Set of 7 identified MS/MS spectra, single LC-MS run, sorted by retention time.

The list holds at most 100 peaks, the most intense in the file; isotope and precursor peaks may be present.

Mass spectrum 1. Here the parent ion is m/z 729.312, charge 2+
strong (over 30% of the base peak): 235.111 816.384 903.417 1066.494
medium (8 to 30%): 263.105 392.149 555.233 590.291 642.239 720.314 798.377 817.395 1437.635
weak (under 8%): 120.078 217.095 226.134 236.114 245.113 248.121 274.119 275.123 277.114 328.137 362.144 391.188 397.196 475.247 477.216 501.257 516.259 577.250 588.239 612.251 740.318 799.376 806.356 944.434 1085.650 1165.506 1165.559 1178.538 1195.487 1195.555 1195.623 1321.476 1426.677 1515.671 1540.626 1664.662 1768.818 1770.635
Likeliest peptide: DFEYSPEAQESR (prob. 99%)
Identified fragments: y7 at 816.384, y8 at 903.417, y9 at 1066.494, a2 at 235.111, b3 at 392.149, b5 at 642.239, b2 at 263.105, y5 at 590.291, precursor-H2O++ at 720.314, y7 13C at 817.395, y7-H2O at 798.377, imm(F) at 120.078, y3 at 391.188, y7-H2O 13C at 799.376, a2 13C at 236.114

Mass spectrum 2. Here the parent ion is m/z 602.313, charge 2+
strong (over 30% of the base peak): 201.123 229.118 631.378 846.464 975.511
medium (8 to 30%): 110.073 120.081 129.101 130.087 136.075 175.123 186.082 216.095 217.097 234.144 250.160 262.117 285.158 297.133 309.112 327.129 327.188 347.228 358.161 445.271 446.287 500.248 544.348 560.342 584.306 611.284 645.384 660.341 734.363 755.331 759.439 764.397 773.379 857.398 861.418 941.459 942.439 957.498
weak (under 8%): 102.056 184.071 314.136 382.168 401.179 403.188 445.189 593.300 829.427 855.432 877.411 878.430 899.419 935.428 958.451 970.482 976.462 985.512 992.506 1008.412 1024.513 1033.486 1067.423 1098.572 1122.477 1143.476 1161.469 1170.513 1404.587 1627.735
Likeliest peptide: DLESQANVLSK (prob. 99%)
Identified fragments: y8 at 846.464, a2 at 201.123, y9 at 975.511, y6 at 631.378, b2 at 229.118, y2 at 234.144, y1-H2O at 129.101, y5 at 560.342, b3 at 358.161, y3 at 347.228, y7 at 759.439, internal ANV at 285.158, y9-H2O at 957.498, b8 at 857.398, y1-NH3 at 130.087, precursor-H2O++ at 593.300, b4 at 445.189, imm(E) at 102.056, internal SQAN at 401.179, b9 at 970.482

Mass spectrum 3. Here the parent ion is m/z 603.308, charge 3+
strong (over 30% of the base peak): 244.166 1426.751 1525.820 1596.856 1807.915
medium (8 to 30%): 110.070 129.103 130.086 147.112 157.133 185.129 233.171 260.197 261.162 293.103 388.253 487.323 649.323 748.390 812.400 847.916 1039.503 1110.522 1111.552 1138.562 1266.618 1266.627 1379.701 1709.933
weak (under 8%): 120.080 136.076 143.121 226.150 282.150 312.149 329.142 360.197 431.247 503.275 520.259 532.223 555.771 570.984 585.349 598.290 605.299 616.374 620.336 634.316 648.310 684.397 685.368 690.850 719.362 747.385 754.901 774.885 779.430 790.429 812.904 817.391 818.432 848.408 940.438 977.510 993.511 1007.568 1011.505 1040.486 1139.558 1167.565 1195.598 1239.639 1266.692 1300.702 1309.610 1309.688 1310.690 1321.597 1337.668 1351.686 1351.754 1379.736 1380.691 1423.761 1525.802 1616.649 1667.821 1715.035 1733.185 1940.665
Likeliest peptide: IAVGS[Phospho]HREVYEVGALK (prob. 99%)
Identified fragments: precursor at 1807.915, y14-H3PO4 at 1525.820, y5++ at 244.166, y15-H3PO4 at 1596.856, y13-H3PO4 at 1426.751, y14++ at 812.400, y1-H2O at 129.103, y1 at 147.112, y4 at 388.253, a2 at 157.133, y2 at 260.197, y5 at 487.323, b13-H3PO4 at 1379.701, b2 at 185.129, y1-NH3 at 130.086, y15++ at 847.916, imm(H) at 110.070, y7 at 779.430, imm(Y) at 136.076, y8-NH3++ at 431.247, y6 at 616.374, y12-H3PO4++ at 685.368, y11 at 1300.702, y14++ 13C at 812.904, b11 at 1321.597

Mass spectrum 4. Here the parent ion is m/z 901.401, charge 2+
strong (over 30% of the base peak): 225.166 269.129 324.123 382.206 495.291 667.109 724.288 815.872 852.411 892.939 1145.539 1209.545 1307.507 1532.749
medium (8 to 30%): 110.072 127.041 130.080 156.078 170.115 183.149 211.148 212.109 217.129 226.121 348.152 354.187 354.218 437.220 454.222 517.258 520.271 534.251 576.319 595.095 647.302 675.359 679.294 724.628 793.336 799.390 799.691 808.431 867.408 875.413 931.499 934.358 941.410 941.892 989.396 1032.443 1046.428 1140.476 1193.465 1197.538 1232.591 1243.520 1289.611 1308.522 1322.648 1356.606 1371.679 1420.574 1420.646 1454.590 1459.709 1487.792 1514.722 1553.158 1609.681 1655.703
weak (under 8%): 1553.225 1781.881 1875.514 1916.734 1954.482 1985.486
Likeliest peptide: GNPLINM[Oxidation]NNSGS[Phospho]FNVK (prob. 85%) / GNPLINM[Oxidation]NNS[Phospho]GSFNVK (prob. 15%)
The site of the modification is ambiguous.
Identified fragments (best match): y11 at 1307.507, y14++ at 815.872, y11-H3PO4 at 1209.545, y14-H3PO4 at 1532.749, b5 at 495.291, precursor-H3PO4++ at 852.411, b3 at 269.129, b4 at 382.206, y5-H3PO4 at 576.319, y9 at 1046.428, y10 at 1193.465, b12-H3PO4 at 1197.538, b15 at 1655.703, y12 at 1420.574

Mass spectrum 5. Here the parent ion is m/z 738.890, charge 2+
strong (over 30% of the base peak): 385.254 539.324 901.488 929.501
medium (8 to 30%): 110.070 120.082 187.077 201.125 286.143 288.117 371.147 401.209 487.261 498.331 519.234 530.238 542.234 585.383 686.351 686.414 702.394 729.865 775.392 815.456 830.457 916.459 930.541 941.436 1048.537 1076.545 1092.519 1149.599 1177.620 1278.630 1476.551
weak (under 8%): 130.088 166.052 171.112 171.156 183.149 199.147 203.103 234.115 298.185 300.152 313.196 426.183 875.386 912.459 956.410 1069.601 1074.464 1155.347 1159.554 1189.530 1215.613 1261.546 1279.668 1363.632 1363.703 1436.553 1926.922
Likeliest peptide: LGETFNETSIPLR (prob. 99%)
Identified fragments: y3 at 385.254, y8 at 929.501, y6 at 686.414, y7 at 815.456, b10 at 1092.519, y10 at 1177.620, y5 at 585.383, imm(F) at 120.082, internal GET at 288.117, b4 at 401.209, y4 at 498.331, b2 at 171.112, b3 at 300.152, b8-NH3 at 875.386, y8-NH3 at 912.459, y12 at 1363.703

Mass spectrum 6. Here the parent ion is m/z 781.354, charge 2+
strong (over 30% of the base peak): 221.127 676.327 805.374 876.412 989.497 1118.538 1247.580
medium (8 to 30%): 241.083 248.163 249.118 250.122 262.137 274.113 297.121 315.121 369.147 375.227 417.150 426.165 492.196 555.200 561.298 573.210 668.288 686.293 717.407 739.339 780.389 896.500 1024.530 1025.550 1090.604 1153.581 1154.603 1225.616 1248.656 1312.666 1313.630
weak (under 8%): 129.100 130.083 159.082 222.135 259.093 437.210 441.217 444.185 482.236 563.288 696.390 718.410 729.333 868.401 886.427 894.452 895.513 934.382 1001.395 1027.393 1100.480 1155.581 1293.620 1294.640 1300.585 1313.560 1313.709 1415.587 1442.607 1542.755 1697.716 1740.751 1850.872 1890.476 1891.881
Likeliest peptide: EGQEEIAEDWLDK (prob. 99%)
Identified fragments: y7 at 876.412, y8 at 989.497, y10 at 1247.580, y6 at 805.374, y9 at 1118.538, y5 at 676.327, b3-H2O at 297.121, b5-H2O at 555.200, y4 at 561.298, b4-H2O at 426.165, y3 at 375.227, y2 at 262.137, b6-H2O at 668.288, b5 at 573.210, b7-H2O at 739.339, internal EE-H2O at 241.083, b6 at 686.293, internal EE at 259.093, b9 at 1001.395, b11 at 1300.585, b12 at 1415.587

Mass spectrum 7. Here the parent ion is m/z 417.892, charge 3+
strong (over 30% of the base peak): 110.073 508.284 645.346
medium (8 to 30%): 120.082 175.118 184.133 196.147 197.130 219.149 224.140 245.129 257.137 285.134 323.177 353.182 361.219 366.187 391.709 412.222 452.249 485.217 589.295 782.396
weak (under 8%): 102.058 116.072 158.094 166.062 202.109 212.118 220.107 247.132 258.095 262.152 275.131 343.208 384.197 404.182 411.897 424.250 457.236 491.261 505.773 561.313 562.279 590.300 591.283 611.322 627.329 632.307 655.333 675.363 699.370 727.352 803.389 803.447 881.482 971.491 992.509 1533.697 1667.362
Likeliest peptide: QLEVHHFVSR (prob. 99%)
Identified fragments: imm(H) at 110.073, y4 at 508.284, y5 at 645.346, y3 at 361.219, b3-H2O at 353.182, imm(F) at 120.082, y2-NH3 at 245.129, b4-H2O at 452.249, internal HF at 285.134, y1 at 175.118, precursor-NH3+++ at 412.222, internal HF-CO at 257.137, b2-H2O at 224.140, y6++ at 391.709, y5++ at 323.177, y6 at 782.396, y7 at 881.482, y2 at 262.152, y4-NH3 at 491.261, y1-NH3 at 158.094, y3-H2O at 343.208, y5-H2O at 627.329, y8-H2O at 992.509, b6-NH3 at 727.352

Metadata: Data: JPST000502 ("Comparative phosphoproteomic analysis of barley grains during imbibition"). Protease for the digest: trypsin. Acquisition instrument: TripleTOF 5600.